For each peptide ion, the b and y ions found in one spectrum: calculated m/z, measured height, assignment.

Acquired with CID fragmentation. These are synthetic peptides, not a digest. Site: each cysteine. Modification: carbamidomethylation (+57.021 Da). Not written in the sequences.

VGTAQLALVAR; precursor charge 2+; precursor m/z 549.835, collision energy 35
[175.12,9] y(1)
[246.16,38] y(2)
[258.14,6] b(3)
[329.18,9] b(4)
[345.22,47] y(3)
[385.75,6] y(7)²⁺
[457.24,16] b(5)
[458.31,62] y(4)
[471.79,22] y(9)²⁺
[500.30,3] y(10)²⁺
[529.35,100] y(5)
[570.32,22] b(6)
[641.36,22] b(7)
[642.43,88] y(6)
[754.45,22] b(8)
[770.49,81] y(7)
[841.53,25] y(8)
[853.51,22] b(9)
[924.55,9] b(10)
[942.57,6] y(9)
[999.59,9] y(10)

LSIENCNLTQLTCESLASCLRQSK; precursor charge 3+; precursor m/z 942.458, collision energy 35
[362.20,2] y(3)
[439.73,2] y(7)²⁺
[443.25,4] b(4)
[475.25,3] y(8)²⁺
[518.30,3] y(4)
[531.79,1] y(9)²⁺
[557.29,6] b(5)
[575.31,5] y(10)²⁺
[631.39,5] y(5)
[639.83,3] y(11)²⁺
[717.32,4] b(6)
[719.84,9] y(12)²⁺
[770.37,20] y(13)²⁺
[791.42,6] y(6)
[826.91,27] y(14)²⁺
[831.37,5] b(7)
[878.45,15] y(7)
[890.94,33] y(15)²⁺
[949.49,2] y(8)
[998.00,31] y(17)²⁺
[1045.50,4] b(9)
[1055.03,69] y(18)²⁺
[1062.57,3] y(9)
[1135.04,59] y(19)²⁺
[1149.60,5] y(10)
[1173.56,2] b(10)
[1192.06,100] y(20)²⁺
[1232.59,3] b(21)²⁺
[1256.58,70] y(21)²⁺
[1278.65,2] y(11)
[1286.64,2] b(11)
[1313.13,15] y(22)²⁺
[1356.64,6] y(23)²⁺
[1387.69,1] b(12)
[1438.68,3] y(12)

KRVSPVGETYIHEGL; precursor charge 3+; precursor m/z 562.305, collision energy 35
[189.12,4] y(2)
[284.66,10] y(5)²⁺
[285.20,7] b(2)
[318.17,7] y(3)
[334.22,91] b(6)²⁺
[362.73,10] b(7)²⁺
[366.19,12] y(6)²⁺
[384.27,9] b(3)
[416.71,24] y(7)²⁺
[427.25,88] b(8)²⁺
[455.22,55] y(4)
[471.30,14] b(4)
[477.77,79] b(9)²⁺
[481.23,5] y(8)²⁺
[509.75,13] y(9)²⁺
[568.36,38] b(5)
[607.81,11] y(11)²⁺
[615.85,38] b(11)²⁺
[651.32,6] y(12)²⁺
[667.42,74] b(6)
[684.38,100] b(12)²⁺
[700.86,6] y(13)²⁺
[724.45,26] b(7)
[731.37,91] y(6)
[748.90,17] b(13)²⁺
[777.41,53] b(14)²⁺
[778.91,14] y(14)²⁺
[832.42,82] y(7)
[853.49,28] b(8)
[954.54,3] b(9)
[961.46,12] y(8)
[1018.48,57] y(9)
[1117.60,2] b(10)

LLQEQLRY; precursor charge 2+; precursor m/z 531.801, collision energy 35
[182.08,9] y(1)
[227.18,17] b(2)
[338.18,30] y(2)
[355.23,10] b(3)
[418.72,50] y(6)²⁺
[441.26,100] b(7)²⁺
[451.27,19] y(3)
[475.26,8] y(7)²⁺
[484.28,7] b(4)
[579.32,14] y(4)
[612.34,7] b(5)
[708.37,34] y(5)
[725.42,11] b(6)
[836.43,58] y(6)
[881.52,19] b(7)
[949.51,2] y(7)

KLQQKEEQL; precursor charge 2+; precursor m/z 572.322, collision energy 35
[242.19,44] b(2)
[260.16,11] y(2)
[323.67,5] y(5)²⁺
[370.24,40] b(3)
[378.22,3] b(6)²⁺
[387.70,5] y(6)²⁺
[389.20,3] y(3)
[442.75,13] b(7)²⁺
[451.73,24] y(7)²⁺
[498.30,94] b(4)
[506.77,100] b(8)²⁺
[508.27,13] y(8)²⁺
[518.25,5] y(4)
[626.40,40] b(5)
[646.34,29] y(5)
[755.44,17] b(6)
[774.40,22] y(6)
[884.48,63] b(7)
[902.46,36] y(7)
[1015.54,54] y(8)

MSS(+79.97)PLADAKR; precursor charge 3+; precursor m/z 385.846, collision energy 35
[175.12,7] y(1)
[187.63,41] y(3)²⁺
[219.08,10] b(2)
[245.14,4] y(4)²⁺
[280.66,29] y(5)²⁺
[303.21,8] y(2)
[337.20,8] y(6)²⁺
[374.25,11] y(3)
[469.23,28] y(8)²⁺
[483.13,1] b(4)
[489.28,8] y(4)
[512.74,100] y(9)²⁺
[560.32,16] y(5)
[596.21,4] b(5)
[673.40,3] y(6)
[770.45,1] y(7)
[782.28,7] b(7)

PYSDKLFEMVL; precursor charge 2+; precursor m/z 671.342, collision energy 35
[231.17,3] y(2)
[261.12,4] b(2)
[348.16,3] b(3)
[463.18,18] b(4)
[541.28,4] y(9)²⁺
[556.26,29] b(9)²⁺
[591.28,57] b(5)
[605.79,100] b(10)²⁺
[622.82,2] y(10)²⁺
[638.32,3] y(5)
[704.36,8] b(6)
[751.41,4] y(6)
[851.43,4] b(7)
[879.50,51] y(7)
[980.47,4] b(8)
[1081.56,6] y(9)
[1111.51,9] b(9)
[1210.58,2] b(10)

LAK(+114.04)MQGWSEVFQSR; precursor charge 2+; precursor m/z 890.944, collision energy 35
[262.15,4] y(2)
[390.21,17] y(3)
[426.71,1] y(7)²⁺
[427.27,39] b(3)
[465.24,3] b(7)²⁺
[519.75,2] y(8)²⁺
[537.28,67] y(4)
[558.31,23] b(4)
[573.27,2] b(9)²⁺
[636.35,34] y(5)
[686.37,32] b(5)
[696.34,1] b(11)²⁺
[743.39,11] b(6)
[760.37,3] b(12)²⁺
[765.39,21] y(6)
[798.88,41] y(12)²⁺
[803.89,1] b(13)²⁺
[834.40,68] y(13)²⁺
[852.42,78] y(7)
[929.47,27] b(7)
[1016.50,9] b(8)
[1038.50,26] y(8)
[1095.52,100] y(9)
[1145.54,10] b(9)
[1223.58,55] y(10)
[1244.61,33] b(10)
[1354.62,58] y(11)
[1391.68,12] b(11)
[1519.74,9] b(12)
[1596.76,1] y(12)
[1606.77,5] b(13)